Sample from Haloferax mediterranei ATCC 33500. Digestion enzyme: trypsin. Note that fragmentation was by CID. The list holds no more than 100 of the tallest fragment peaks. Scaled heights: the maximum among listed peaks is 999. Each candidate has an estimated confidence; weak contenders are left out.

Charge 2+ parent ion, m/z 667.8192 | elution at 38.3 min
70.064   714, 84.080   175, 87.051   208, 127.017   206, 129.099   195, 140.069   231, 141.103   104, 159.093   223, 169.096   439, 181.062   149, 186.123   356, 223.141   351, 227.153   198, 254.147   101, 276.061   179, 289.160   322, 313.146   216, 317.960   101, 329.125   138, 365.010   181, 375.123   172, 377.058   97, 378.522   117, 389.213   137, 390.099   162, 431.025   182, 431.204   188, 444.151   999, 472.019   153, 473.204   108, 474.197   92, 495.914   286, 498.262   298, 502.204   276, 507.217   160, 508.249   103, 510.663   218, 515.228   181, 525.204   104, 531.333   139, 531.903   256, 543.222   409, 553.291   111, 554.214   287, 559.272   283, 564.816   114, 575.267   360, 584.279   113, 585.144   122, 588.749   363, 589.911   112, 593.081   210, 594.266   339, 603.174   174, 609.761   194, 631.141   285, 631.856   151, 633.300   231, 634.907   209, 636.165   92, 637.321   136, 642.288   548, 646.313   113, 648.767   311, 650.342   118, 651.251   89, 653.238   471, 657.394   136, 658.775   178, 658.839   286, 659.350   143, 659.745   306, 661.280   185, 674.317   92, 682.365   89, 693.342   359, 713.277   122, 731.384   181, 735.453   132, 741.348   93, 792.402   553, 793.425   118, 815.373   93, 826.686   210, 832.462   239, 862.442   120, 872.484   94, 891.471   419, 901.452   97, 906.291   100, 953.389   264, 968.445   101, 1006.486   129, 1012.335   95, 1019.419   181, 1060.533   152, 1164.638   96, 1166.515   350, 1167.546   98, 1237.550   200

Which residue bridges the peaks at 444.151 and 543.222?
Gap: 99.071 | Match: valine (V) | Residue mass: 99.068

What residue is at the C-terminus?
Residue: arginine (R).

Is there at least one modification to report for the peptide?
Yes, the following: carbamidomethylation on C3.

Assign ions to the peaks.
289.160: y2 +NR
594.266: y5 +SSM
693.342: y6 +V
792.402: y7 +V
891.471: y8 +V
1006.486: y9 +D
1166.515: y10 +C[Carbamidomethyl]
1237.550: y11 +A
169.096: b2 +PA
329.125: b3 +C[Carbamidomethyl]
444.151: b4 +D
543.222: b5 +V
642.288: b6 +V
741.348: b7 +V
525.204: b5-18
141.103: a2
515.228: a5
474.197: int(C[Carbamidomethyl]DVV)
70.064: Imm-P

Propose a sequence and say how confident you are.
1. PAC[Carbamidomethyl]DVVVSSMNR: 0.99

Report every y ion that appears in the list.
y2, y5, y6, y7, y8, y9, y10 and y11.